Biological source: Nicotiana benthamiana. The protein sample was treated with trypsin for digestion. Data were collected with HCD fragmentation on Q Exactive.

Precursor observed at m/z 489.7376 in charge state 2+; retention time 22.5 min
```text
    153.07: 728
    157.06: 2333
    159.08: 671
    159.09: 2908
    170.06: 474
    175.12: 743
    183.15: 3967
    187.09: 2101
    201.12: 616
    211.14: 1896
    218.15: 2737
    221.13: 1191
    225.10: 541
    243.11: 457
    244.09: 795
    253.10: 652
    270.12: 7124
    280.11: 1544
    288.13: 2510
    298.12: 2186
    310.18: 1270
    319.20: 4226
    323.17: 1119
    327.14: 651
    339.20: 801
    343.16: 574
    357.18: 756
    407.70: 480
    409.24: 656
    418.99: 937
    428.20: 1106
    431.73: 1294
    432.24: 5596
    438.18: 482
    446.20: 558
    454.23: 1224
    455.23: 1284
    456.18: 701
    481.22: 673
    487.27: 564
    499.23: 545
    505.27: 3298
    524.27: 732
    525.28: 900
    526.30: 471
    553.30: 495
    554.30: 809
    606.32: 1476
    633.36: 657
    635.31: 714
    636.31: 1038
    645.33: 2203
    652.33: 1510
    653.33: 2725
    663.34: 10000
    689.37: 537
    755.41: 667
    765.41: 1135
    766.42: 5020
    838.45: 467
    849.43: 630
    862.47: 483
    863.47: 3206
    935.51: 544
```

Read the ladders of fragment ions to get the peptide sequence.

The precursor sits at m/z 489.7376 with charge 2+, so the neutral mass is 977.461 Da.

From a start of water plus a proton (19.018), the y ions read from the C-terminal end:
y2 218.15: +199.13 = a mass that would fit A + K
y3 319.20: +101.05 = T
y4 505.27: +186.07 = W
y5 606.32: +101.05 = T
y6 663.34: +57.02 = G
y7 849.43: +186.09 = W
Interval from the last y ion to the full peptide (MH+): 129.04 = E

From these steps alone: EWGTWT(199.13 Da).

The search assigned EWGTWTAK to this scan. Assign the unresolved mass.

199.13: AK, 199.132 by calculation
Whole peptide: calculated 977.461 Da, measured 977.461.

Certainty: 0.99
Fragment ions: 159.09 immonium W | 201.12 y2-NH3 | 218.15 y2 | 288.13 a2 | 298.12 b2-H2O | 319.20 y3 | 323.17 y6-H2O++ | 446.20 GTWT internal | 456.18 b4-H2O | 481.22 p-NH3++ | 487.27 y4-H2O | 505.27 y4 | 606.32 y5 | 645.33 y6-H2O | 663.34 y6 | 849.43 y7